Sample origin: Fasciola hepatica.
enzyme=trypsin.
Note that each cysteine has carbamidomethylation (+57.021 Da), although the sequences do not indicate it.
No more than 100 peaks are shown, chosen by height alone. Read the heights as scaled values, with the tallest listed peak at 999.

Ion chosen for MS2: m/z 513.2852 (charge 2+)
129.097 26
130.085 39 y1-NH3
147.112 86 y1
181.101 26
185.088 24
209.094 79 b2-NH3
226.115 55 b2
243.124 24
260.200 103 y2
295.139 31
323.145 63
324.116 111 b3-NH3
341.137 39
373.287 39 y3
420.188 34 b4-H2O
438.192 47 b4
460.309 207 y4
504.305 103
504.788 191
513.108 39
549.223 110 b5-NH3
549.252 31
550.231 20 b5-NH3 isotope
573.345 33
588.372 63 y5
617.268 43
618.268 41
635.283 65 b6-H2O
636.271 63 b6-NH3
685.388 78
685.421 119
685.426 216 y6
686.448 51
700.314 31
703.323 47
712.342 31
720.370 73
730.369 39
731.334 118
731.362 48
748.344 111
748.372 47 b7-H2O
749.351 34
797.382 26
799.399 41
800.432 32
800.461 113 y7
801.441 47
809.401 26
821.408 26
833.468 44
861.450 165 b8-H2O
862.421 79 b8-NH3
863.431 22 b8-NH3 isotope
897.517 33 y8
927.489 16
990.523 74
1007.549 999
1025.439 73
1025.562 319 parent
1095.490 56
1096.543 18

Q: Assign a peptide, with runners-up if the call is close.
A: QPDPQSILK - 0.99

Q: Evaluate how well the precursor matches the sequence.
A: Calculation gives m/z 513.2849, hence an error of +0.5 ppm.

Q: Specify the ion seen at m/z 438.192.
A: m/z 438.192 = b4; the first 4 residues (QPDP), charge 1+.

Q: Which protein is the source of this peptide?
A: Voltage-dependent L-type calcium channel subunit alpha (D915_003837, A0A4E0S237), residues 1551 to 1559.